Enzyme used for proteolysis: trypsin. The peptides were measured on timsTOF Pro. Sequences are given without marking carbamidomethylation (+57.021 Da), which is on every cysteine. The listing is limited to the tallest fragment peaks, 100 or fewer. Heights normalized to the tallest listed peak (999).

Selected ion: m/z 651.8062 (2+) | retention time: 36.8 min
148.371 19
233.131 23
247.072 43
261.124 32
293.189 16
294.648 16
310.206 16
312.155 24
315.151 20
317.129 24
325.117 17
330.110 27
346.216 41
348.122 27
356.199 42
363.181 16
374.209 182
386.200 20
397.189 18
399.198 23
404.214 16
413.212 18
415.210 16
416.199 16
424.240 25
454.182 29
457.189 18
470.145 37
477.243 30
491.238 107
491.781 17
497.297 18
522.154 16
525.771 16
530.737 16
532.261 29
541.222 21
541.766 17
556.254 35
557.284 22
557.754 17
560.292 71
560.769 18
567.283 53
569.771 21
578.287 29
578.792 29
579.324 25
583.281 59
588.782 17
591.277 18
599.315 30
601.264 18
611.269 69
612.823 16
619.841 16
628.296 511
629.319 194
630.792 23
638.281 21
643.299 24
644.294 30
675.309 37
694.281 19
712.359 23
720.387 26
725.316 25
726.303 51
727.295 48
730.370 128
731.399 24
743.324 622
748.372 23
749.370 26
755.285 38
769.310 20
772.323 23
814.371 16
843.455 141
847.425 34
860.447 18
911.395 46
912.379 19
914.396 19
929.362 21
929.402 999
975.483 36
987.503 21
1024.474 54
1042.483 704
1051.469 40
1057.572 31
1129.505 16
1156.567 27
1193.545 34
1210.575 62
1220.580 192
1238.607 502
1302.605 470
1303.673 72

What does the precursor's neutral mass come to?
1301.598 Da, calculated as (m/z − 1.00728) × 2.

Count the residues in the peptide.
10 residues.

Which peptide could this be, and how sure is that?
M(ox)LLWDHCGVR
Probability correct: 0.99

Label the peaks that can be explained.
233.131 = a(2); 261.124 = b(2); 317.129 = internal CGV; 346.216 = a(3); 356.199 = b(3)-H2O; 374.209 = b(3); 454.182 = internal HCGV; 470.145 = internal DHCG; 491.238 = y(4); 560.292 = b(4); 569.771 = y(9)-NH3^2; 578.287 = y(9)^2; 578.792 = y(9)^2 M+1; 611.269 = y(5)-NH3; 628.296 = y(5); 675.309 = b(5); 725.316 = y(6)-H2O; 726.303 = y(6)-NH3; 743.324 = y(6); 748.372 = b(6)-CH4SO; 911.395 = y(7)-H2O; 912.379 = y(7)-NH3; 929.402 = y(7); 1024.474 = y(8)-H2O; 1042.483 = y(8); 1302.605 = parent
Likely co-fragmented peptide: MDTLLTPQEQK (2+, m/z 652.33): 247.072 = b(2); 348.122 = b(3); 404.214 = y(3); 629.319 = y(5); 730.370 = y(6); 843.455 = y(7)